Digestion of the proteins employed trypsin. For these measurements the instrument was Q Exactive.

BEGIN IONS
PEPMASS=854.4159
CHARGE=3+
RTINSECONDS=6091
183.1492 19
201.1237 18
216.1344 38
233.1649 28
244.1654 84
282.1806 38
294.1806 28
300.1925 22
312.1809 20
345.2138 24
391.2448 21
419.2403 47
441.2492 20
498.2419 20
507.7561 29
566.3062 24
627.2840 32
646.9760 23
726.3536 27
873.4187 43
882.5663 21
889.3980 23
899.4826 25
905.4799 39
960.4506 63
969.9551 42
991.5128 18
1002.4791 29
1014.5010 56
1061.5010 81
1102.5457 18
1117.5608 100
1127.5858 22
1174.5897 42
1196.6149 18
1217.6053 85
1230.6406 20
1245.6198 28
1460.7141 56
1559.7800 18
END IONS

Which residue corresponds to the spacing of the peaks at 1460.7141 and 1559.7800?
Gap 99.0659: valine (V), residue mass 99.0684.

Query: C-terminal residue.
Arginine, i.e. R.

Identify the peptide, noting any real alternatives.
EPLFDDTAIVGGTALTSFVEGEHR
Confidence: 90%
Lower-ranked matches: n/a

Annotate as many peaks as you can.
312.1809	y2
498.2419	y4
627.2840	y5
726.3536	y6
873.4187	y7
960.4506	y8
1061.5010	y9
1174.5897	y10
1245.6198	y11
1460.7141	y14
1559.7800	y15
889.3980	b8
1002.4791	b9

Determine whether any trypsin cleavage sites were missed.
Zero missed sites.

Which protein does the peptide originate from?
Uncharacterized protein (MXAN_5876, Q1D010), residues 2000 to 2023.